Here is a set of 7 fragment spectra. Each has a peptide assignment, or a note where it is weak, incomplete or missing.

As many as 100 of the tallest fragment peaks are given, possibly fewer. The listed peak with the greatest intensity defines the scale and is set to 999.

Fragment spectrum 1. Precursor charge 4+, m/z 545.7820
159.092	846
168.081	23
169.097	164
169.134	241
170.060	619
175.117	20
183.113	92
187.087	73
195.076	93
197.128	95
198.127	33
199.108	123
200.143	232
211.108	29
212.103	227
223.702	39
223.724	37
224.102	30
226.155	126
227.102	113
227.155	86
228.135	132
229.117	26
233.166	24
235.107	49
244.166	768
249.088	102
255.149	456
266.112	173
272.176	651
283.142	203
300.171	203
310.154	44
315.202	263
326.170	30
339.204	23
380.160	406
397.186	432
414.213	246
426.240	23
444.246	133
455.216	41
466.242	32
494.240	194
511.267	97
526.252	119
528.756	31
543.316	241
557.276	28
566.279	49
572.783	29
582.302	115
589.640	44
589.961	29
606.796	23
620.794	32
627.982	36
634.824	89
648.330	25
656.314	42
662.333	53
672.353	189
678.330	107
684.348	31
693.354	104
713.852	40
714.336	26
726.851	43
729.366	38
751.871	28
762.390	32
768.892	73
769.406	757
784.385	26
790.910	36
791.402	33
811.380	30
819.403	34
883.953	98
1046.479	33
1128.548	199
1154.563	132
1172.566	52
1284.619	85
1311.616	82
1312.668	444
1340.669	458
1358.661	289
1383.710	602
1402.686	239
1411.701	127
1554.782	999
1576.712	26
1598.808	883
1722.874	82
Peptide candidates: no peptide assigned
Neutral mass: 2179.099 Da

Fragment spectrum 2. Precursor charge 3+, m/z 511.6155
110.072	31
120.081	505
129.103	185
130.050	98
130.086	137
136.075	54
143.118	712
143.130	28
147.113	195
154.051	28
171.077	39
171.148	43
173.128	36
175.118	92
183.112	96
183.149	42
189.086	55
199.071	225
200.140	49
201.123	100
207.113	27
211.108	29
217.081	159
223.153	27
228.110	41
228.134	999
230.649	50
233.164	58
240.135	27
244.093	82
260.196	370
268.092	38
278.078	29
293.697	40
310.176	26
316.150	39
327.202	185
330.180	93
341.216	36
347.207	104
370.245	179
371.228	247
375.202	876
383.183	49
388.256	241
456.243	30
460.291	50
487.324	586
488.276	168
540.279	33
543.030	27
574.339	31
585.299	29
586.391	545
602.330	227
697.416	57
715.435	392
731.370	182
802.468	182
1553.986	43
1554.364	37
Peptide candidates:
1. (cam)-LGFLNESEVVQLK - medium, 75%
Neutral mass: 1531.825 Da
Identified fragments: 120.08 is imm(F), 129.10 is y1-H2O, 130.09 is y1-NH3, 143.12 is a1, 147.11 is y1, 189.09 is internal ES-CO, 199.07 is internal ES-H2O, 200.14 is a2, 217.08 is internal ES, 228.13 is b2, 244.09 is internal NE, 260.20 is y2, 293.70 is y5++, 316.15 is internal SEV, 327.20 is internal VVQ, 341.22 is internal VQL, 347.21 is a3, 370.25 is y3-H2O, 371.23 is y3-NH3, 375.20 is b3, 388.26 is y3, 456.24 is internal EVVQ, 487.32 is y4, 574.34 is a5, 585.30 is b5-NH3, 586.39 is y5, 602.33 is b5, 715.44 is y6, 731.37 is b6, 802.47 is y7

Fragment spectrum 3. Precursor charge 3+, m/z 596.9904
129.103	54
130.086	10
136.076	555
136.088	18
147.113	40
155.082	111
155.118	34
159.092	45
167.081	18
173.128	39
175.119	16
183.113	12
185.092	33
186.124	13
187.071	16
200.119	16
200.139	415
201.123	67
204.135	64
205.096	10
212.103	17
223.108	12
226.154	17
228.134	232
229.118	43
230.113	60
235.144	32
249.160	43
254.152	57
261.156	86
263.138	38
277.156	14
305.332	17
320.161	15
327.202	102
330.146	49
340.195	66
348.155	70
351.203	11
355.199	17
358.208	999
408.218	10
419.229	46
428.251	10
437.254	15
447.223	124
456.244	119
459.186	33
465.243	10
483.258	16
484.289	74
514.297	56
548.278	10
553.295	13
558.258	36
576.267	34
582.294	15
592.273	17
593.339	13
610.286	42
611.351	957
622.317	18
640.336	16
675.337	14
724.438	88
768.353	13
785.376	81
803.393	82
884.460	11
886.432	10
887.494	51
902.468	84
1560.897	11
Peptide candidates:
1. (cam)-GLVEPSYVYLPGVPGGK - medium, 70%
Neutral mass: 1787.949 Da
Identified fragments: 129.10 is y1-H2O, 130.09 is y1-NH3, 136.08 is imm(Y), 147.11 is y1, 155.08 is internal PG, 167.08 is internal PS-H2O, 185.09 is internal PS, 186.12 is y2-H2O, 200.14 is a2, 201.12 is internal VE-CO, 204.14 is y2, 212.10 is internal PGG, 228.13 is b2, 229.12 is internal VE, 235.14 is internal YV-CO, 249.16 is internal YL-CO, 254.15 is internal PGV, 261.16 is y3, 263.14 is internal YV, 277.16 is internal YL, 327.20 is b3, 330.15 is internal PSY-H2O, 340.20 is y4-H2O, 348.16 is internal PSY, 351.20 is internal PGVP, 358.21 is y4, 428.25 is a4, 447.22 is internal PSYV, 456.24 is b4, 465.24 is internal PGVPGG, 514.30 is y6, 553.30 is b5, 610.29 is internal PSYVY, 611.35 is y7, 622.32 is b6-H2O, 640.34 is b6, 724.44 is y8, 785.38 is b7-H2O, 803.39 is b7, 884.46 is b8-H2O, 887.49 is y9, 902.47 is b8

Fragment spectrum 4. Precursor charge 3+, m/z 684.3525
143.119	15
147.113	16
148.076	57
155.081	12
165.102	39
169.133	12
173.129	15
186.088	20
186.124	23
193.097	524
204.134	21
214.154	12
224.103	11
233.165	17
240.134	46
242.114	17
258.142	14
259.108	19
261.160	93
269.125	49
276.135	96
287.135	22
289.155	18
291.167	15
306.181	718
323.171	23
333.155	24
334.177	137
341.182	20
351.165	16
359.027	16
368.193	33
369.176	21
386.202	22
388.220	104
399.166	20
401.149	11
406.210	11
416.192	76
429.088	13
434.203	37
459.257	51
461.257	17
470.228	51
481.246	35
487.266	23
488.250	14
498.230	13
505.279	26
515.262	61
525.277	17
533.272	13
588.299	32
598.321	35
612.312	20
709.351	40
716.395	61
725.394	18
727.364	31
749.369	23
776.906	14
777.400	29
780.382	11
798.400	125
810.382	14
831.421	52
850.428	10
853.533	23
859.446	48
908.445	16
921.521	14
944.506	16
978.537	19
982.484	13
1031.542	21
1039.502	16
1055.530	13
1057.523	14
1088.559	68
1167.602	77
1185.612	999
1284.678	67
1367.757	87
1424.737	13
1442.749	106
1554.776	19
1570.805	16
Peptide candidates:
1. (cam)-YIFQGTVPGSIDKEAPSGK - medium, 70%
Neutral mass: 2050.036 Da
Identified fragments: 147.11 is y1, 155.08 is internal PG, 186.09 is internal QG, 186.12 is y2-H2O, 193.10 is a1, 204.13 is y2, 224.10 is internal PGS-H2O, 233.17 is internal IF-CO, 242.11 is internal PGS, 261.16 is internal IF, 269.13 is internal QGT-H2O, 276.14 is internal FQ, 287.14 is internal QGT, 291.17 is y3, 306.18 is a2, 333.16 is internal FQG, 334.18 is b2, 341.18 is internal VPGS, 386.20 is internal QGTV, 388.22 is y4, 434.20 is internal FQGT, 459.26 is y5, 470.23 is internal PGSID, 481.25 is b3, 588.30 is y6, 598.32 is internal PGSIDK, 716.40 is y7, 749.37 is b6-H2O, 776.91 is y16-H2O++, 777.40 is y16-NH3++, 831.42 is y8, 859.45 is y17++, 944.51 is y9, 1031.54 is y10, 1088.56 is y11, 1167.60 is y12-H2O, 1185.61 is y12, 1284.68 is y13, 1424.74 is y15-H2O, 1442.75 is y15, 1570.81 is y16

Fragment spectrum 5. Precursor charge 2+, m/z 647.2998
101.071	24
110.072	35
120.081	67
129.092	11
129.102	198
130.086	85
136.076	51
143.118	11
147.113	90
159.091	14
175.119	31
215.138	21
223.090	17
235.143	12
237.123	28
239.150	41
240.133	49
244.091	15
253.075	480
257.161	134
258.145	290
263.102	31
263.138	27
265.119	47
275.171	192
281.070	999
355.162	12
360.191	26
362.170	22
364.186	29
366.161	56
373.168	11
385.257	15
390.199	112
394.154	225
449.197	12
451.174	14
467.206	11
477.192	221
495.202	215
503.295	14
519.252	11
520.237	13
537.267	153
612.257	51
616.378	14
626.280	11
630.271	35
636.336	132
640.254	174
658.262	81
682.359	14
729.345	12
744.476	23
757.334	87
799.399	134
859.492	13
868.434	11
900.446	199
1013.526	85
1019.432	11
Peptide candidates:
1. C(pyrocam)HLTYVFDQK - medium, 75%
Neutral mass: 1292.585 Da
Identified fragments: 101.07 is imm(Q), 110.07 is imm(H), 120.08 is imm(F), 129.10 is y1-H2O, 130.09 is y1-NH3, 136.08 is imm(Y), 147.11 is y1, 215.14 is internal LT, 235.14 is internal YV-CO, 237.12 is internal TY-CO, 244.09 is internal DQ, 253.08 is a2, 257.16 is y2-H2O, 258.15 is y2-NH3, 263.10 is internal FD, 263.14 is internal YV, 265.12 is internal TY, 275.17 is y2, 281.07 is b2, 362.17 is internal VFD, 364.19 is internal TYV, 366.16 is a3, 373.17 is y3-NH3, 390.20 is y3, 394.15 is b3, 467.21 is a4, 477.19 is b4-H2O, 495.20 is b4, 519.25 is y4-H2O, 520.24 is y4-NH3, 537.27 is y4, 630.27 is a5, 636.34 is y5, 640.25 is b5-H2O, 658.26 is b5, 757.33 is b6, 799.40 is y6, 900.45 is y7, 1013.53 is y8, 1019.43 is b8

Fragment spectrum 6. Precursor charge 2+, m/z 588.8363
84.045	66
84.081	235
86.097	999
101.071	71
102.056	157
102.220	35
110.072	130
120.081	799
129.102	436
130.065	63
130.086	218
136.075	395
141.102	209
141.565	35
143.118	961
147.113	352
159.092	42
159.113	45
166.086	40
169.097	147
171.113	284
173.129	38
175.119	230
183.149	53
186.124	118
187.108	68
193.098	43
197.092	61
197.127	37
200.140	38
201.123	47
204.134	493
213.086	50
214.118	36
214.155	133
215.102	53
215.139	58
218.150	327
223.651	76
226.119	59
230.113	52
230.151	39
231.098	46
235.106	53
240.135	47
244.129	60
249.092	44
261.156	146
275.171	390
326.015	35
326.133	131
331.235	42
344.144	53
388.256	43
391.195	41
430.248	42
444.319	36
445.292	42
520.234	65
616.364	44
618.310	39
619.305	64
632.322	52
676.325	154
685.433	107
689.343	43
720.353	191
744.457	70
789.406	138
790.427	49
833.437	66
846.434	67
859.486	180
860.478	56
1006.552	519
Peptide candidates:
1. GLFDKD(cam)LIAK - low, 60%
2. GLFDK(cam)DLIAK - very low, 5%
Neutral mass: 1175.658 Da
Identified fragments, assuming the first: 84.08 is imm(K-NH3), 86.10 is imm(L/I), 120.08 is imm(F), 129.10 is y1-H2O, 130.09 is y1-NH3, 143.12 is a2, 147.11 is y1, 171.11 is b2, 200.14 is y2-H2O, 201.12 is y2-NH3, 218.15 is y2, 244.13 is internal DK, 331.24 is y3, 391.20 is internal FDK, 430.25 is y7++, 444.32 is y4, 616.36 is y5, 744.46 is y6, 846.43 is b7, 859.49 is y7, 1006.55 is y8

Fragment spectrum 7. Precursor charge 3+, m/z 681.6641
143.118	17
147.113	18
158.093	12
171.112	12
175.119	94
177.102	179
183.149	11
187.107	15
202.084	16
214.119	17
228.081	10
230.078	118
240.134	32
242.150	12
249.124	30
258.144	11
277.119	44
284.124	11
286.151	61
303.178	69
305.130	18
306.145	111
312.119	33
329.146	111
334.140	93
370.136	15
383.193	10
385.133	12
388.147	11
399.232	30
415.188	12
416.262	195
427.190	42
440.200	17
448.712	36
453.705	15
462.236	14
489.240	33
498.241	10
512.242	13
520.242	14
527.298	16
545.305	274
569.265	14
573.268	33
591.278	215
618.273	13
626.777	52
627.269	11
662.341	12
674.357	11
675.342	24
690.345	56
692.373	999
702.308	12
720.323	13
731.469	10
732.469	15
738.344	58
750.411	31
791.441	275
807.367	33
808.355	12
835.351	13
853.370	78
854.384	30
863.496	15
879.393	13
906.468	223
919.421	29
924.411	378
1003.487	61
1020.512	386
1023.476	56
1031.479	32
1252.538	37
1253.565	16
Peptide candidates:
1. (cam)-FEKEFDAVNDVFELQR - low, 50%
2. FEK(cam)EFDAVNDVFELQR - very low, 10%
3. FE(cam)KEFDAVNDVFELQR - very low, 10%
Neutral mass: 2041.970 Da
Identified fragments, assuming the first: 143.12 is internal AV-CO, 158.09 is y1-NH3, 171.11 is internal AV, 175.12 is y1, 177.10 is a1, 202.08 is internal ND-CO, 214.12 is internal VN, 230.08 is internal ND, 240.13 is internal EK-H2O, 242.15 is internal LQ, 249.12 is internal EF-CO, 258.14 is internal EK, 277.12 is internal EF, 286.15 is y2-NH3, 303.18 is y2, 306.15 is a2, 329.15 is internal VND, 334.14 is b2, 399.23 is y3-NH3, 416.26 is y3, 427.19 is b6++, 453.71 is b7-H2O++, 462.24 is b3, 512.24 is b8++, 520.24 is internal KEFD, 527.30 is y4-H2O, 545.31 is y4, 569.27 is b9++, 573.27 is b4-H2O, 591.28 is b4, 626.78 is b10++, 674.36 is y5-H2O, 675.34 is y5-NH3, 692.37 is y5, 738.34 is b5, 791.44 is y6, 853.37 is b6, 906.47 is y7, 924.41 is b7, 1003.49 is y8-NH3, 1020.51 is y8, 1023.48 is b8, 1252.54 is b10

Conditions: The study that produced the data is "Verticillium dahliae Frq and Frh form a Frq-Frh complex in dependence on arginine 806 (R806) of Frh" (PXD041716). Sample source (organism): Verticillium dahliae JR2. The study tests whether the clock proteins Frq and Frh of the plant pathogenic fungus Verticillium dahliae form a complex, and whether this depends on arginine 806 of Frh. GFP pull-downs from strains expressing Frh-GFP or Frh(R806H)-GFP were compared with a wild-type control carrying free GFP, in three biological replicates. The peptides result from digestion with trypsin. Data were collected on Q Exactive HF. Peaks come from MaxQuant's processed lists, in which most multiply charged fragments are given as 1+.